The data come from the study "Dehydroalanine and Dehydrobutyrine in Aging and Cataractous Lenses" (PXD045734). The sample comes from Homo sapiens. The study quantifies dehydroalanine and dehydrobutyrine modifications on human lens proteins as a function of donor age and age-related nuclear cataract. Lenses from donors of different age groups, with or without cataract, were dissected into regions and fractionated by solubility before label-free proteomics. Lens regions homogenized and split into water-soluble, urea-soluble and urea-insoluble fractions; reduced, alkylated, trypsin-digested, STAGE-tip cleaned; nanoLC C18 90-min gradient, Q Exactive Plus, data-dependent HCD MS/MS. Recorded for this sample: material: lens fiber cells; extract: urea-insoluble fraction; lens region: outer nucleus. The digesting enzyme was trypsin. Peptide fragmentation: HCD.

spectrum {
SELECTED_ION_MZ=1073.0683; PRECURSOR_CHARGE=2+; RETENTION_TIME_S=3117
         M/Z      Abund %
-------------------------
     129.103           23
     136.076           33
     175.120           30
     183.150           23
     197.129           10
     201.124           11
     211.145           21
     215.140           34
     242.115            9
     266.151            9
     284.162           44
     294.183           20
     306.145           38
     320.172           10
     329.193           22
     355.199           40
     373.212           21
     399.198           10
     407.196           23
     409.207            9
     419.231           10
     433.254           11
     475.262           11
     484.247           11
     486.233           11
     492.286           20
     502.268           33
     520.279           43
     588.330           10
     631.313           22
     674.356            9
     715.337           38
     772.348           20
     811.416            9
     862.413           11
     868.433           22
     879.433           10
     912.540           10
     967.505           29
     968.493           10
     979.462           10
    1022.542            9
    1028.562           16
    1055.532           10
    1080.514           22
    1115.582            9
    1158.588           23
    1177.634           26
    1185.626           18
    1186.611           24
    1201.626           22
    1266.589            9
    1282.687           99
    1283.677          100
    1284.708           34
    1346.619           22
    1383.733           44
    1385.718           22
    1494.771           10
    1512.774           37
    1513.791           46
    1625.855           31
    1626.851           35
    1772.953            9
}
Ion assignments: y4 at 399.198, y5 at 486.233, y7 at 715.337, y8 at 862.413, y11 at 1185.626, y12 at 1282.687, y13 at 1383.733, y14 at 1512.774, y15 at 1625.855, y16 at 1772.953, b2 at 215.140, b4 at 373.212, b5 at 520.279, y10-NH3 at 1055.532, y14-H2O at 1494.771, b2-H2O at 197.129, b3-H2O at 284.162, b4-H2O at 355.199, b5-H2O at 502.268, a5 at 492.286, int(SAF) at 306.145, int(TSAF) at 407.196, int(SAFI) at 419.231, int(PLFTQS) at 674.356, y14+i at 1513.791, y15+i at 1626.851
Best match: LTSAFIETPIPLFTQSHGVS (confident, 99%)
Molecular formula: C99H153N23O30
Monoisotopic mass: 2144.1154 Da
Share of listed intensity explained: 50%
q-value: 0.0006
Source protein: Filensin (BFSP1, Q12934)
Location: 320-339
Organism: Homo sapiens
Neutral mass: 2144.122 Da
Peptide ends: one end was not made by the enzyme